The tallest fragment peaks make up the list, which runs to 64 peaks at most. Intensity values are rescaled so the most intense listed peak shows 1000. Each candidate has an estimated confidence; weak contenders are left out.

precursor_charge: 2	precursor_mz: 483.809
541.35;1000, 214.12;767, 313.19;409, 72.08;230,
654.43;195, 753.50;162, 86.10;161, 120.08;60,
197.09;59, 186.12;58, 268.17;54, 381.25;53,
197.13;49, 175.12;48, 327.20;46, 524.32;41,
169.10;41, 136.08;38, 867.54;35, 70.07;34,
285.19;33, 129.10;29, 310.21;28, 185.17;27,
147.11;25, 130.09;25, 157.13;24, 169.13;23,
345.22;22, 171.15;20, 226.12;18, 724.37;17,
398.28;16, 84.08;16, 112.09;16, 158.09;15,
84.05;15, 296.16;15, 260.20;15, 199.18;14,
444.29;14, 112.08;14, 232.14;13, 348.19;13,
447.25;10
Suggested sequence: VNVIPVIGR
Probability: 99%
Other contenders: none in contention
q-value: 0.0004 | Source protein: Septin-type G domain-containing protein (SMACR_06002, A0A8S8ZEW2) | Location: 161-169 | Measured neutral mass: 965.603 Da | Order taken from the database: none
Fragment annotation:
541.35;1000 <y5>, 214.12;767 <b2>, 313.19;409 <b3>, 72.08;230 <immonium V>,
654.43;195 <y6>, 753.50;162 <y7>, 86.10;161 <immonium L/I>, 120.08;60 <?>,
197.09;59 <b2-17>, 186.12;58 <a2>, 268.17;54 <?>, 381.25;53 <?>,
197.13;49 <int(PV)>, 175.12;48 <y1>, 327.20;46 <int(NVI)>, 524.32;41 <y5-17>,
169.10;41 <?>, 136.08;38 <?>, 867.54;35 <y8>, 70.07;34 <immonium P>,
285.19;33 <a3>, 129.10;29 <?>, 310.21;28 <int(VIP)>, 185.17;27 <?>,
147.11;25 <?>, 130.09;25 <?>, 157.13;24 <?>, 169.13;23 <int(PV-28)>,
345.22;22 <y3>, 171.15;20 <?>, 226.12;18 <?>, 724.37;17 <?>,
398.28;16 <?>, 84.08;16 <?>, 112.09;16 <immonium R-17>, 158.09;15 <y1-17>,
84.05;15 <?>, 296.16;15 <b3-17>, 260.20;15 <?>, 199.18;14 <?>,
444.29;14 <y4>, 112.08;14 <?>, 232.14;13 <y2>, 348.19;13 <?>,
447.25;10 <?>

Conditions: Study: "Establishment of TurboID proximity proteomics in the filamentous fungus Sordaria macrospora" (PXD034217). Sample source (organism): Sordaria macrospora. Sample details: material: mycelium; medium: Sordaria Westergaard's medium with 50 nM biotin and 40 mg/L arginine; time: 4 days growth; treatment: biotin boost 10 µM, 30 min; extract: biotin affinity purification (Strep-Tactin). The enzyme used for digestion was trypsin. The measurements were made on Q Exactive HF. Where isotope peaks gave a fragment's charge, it was converted to its singly charged m/z.